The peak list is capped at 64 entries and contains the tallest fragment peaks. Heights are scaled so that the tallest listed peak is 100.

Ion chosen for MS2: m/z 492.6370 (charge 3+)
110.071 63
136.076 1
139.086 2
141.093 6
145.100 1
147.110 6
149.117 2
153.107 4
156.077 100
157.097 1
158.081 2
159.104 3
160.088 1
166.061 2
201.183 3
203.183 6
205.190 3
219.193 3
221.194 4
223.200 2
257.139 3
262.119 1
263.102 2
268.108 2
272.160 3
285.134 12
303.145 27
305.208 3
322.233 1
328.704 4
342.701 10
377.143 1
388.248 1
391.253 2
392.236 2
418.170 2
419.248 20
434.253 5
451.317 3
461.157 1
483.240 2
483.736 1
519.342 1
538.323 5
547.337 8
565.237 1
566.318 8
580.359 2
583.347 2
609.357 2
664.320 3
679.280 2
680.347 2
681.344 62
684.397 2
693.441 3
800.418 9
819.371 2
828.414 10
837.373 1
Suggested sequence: [iTRAQ8plex]-EHIVIEK[iTRAQ8plex], good, 90%
Mods: an iTRAQ 8-plex tag on the N-terminus and an iTRAQ 8-plex tag on K7; Elemental formula: C53[13C]14H114N16[15N]2O18; Calculated mass: 1474.8969 Da; Share of listed intensity explained: 20%; Cleavages seen: 5 of 6; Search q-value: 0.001; Species: Penaeus vannamei; Measured neutral mass: 1474.889 Da; Residues whose order the peaks leave open: H2-I3
Interpreted peaks: 110.071 is H immonium | 342.701 is b3^2 | 388.248 is y4-NH3^2 | 392.236 is b4^2 | 434.253 is b1 | 451.317 is y1 | 580.359 is y2 | 684.397 is b3 | 693.441 is y3

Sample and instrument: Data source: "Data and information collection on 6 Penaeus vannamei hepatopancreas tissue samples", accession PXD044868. The sample analysed here came from Penaeus vannamei. The sample: material: hepatopancreas; treatment: white spot syndrome virus infection; time: 12 h post infection. Enzyme: trypsin. Instrument of acquisition: Q Exactive HF.